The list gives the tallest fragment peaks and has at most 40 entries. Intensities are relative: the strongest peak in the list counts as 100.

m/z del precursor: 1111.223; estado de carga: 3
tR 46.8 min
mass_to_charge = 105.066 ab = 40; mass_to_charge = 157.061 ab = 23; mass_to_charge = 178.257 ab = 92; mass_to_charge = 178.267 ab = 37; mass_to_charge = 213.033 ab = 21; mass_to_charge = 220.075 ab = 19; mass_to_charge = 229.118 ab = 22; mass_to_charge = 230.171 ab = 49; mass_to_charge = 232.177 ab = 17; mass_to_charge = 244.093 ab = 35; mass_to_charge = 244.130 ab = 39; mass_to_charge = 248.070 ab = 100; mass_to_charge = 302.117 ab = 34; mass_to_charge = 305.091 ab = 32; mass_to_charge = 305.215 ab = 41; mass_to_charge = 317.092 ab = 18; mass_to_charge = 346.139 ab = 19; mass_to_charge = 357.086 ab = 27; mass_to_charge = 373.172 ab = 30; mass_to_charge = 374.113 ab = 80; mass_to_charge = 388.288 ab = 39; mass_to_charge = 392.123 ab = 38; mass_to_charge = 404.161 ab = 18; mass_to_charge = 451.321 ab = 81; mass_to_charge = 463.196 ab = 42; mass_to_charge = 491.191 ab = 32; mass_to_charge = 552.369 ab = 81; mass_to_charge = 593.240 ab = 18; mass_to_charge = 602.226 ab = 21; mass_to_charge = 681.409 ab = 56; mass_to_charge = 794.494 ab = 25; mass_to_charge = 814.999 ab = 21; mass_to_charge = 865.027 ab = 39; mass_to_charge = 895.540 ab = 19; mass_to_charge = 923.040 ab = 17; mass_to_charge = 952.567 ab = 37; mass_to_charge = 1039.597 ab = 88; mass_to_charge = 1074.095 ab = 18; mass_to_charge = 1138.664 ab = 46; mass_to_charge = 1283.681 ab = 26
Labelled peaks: a2 (220.075), internal VE (229.118), internal SGV (244.130), b2 (248.070), internal C[Carbamidomethyl]SG (305.091), cleaved tag (305.215), b3-H2O (317.092), internal GSSN (346.139), internal SGVE (373.172), b4-H2O (374.113), b4 (392.123), internal C[Carbamidomethyl]SGV (404.161), y1 (451.321), a5 (463.196), b5 (491.191), y2 (552.369), b6-H2O (602.226), y3 (681.409), y4 (794.494), y11 2+ (865.027), y5 (895.540), y6 (952.567), y7 (1039.597), y8 (1138.664)
Sequence: SC[Carbamidomethyl]SGVEFSTSGSSNTDTGK[TMTpro]VSGTLETK[TMTpro]
Reliability: high, 90%
Modified residues: carbamidomethylation on C2, a TMTpro tag on K19 and a TMTpro tag on K27
Formula: C125[13C]14H229N33[15N]4O54S
Theoretical neutral mass: 3330.6382 Da
Intensity explained: 67%
Taxon: Mus musculus
Observed mass: 3330.647 Da

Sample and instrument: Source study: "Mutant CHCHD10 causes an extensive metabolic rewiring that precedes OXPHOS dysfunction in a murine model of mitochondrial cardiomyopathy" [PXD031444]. The sample is from Mus musculus. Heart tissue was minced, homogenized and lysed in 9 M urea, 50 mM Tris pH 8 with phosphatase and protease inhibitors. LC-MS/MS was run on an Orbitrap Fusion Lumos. Sample conditions: material: heart. The proteins underwent trypsin digestion. Fragmentation was carried out by HCD, with Orbitrap Fusion Lumos as the instrument.